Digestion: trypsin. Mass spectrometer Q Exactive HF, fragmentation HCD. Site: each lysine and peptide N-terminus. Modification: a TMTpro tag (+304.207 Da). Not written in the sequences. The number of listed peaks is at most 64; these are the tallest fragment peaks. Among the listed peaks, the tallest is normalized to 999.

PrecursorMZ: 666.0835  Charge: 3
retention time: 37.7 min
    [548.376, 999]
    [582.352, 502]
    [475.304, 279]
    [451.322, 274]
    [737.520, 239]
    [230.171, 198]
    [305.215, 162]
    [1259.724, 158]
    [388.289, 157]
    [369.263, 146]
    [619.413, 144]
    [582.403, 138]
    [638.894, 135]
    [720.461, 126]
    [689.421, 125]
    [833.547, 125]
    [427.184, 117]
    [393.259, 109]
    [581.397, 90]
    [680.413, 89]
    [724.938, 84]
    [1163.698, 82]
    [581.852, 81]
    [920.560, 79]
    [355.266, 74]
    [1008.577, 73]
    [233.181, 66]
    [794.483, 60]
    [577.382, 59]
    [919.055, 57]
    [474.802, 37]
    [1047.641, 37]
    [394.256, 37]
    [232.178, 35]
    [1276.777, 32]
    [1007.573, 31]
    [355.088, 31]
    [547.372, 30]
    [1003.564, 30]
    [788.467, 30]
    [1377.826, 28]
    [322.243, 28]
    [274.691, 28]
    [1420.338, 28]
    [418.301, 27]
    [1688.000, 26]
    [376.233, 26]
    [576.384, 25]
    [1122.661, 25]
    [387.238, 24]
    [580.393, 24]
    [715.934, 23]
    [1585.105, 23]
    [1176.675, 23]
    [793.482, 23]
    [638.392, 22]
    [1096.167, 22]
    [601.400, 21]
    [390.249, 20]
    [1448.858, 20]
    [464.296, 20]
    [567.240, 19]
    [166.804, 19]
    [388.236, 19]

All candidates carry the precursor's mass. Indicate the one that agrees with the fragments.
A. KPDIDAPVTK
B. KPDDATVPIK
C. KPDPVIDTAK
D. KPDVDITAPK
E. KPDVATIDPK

Best fit: D

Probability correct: 99%
Assignments: y2++ = 274.691; whole tag = 305.215; b1++ = 369.263; int. PDVD = 427.184; y1+ = 451.322; b3++ = 475.304; y2+ = 548.376; b5++ = 582.352; y3-H2O+ = 601.400; y3+ = 619.413; b6++ = 638.894; b7-H2O++ = 680.413; b7++ = 689.421; b8-H2O++ = 715.934; y4+ = 720.461; b8++ = 724.938; b1+ = 737.520; y5+ = 833.547; y7+ = 1047.641; b5+ = 1163.698; y9+ = 1259.724; b6+ = 1276.777; b7+ = 1377.826; b8+ = 1448.858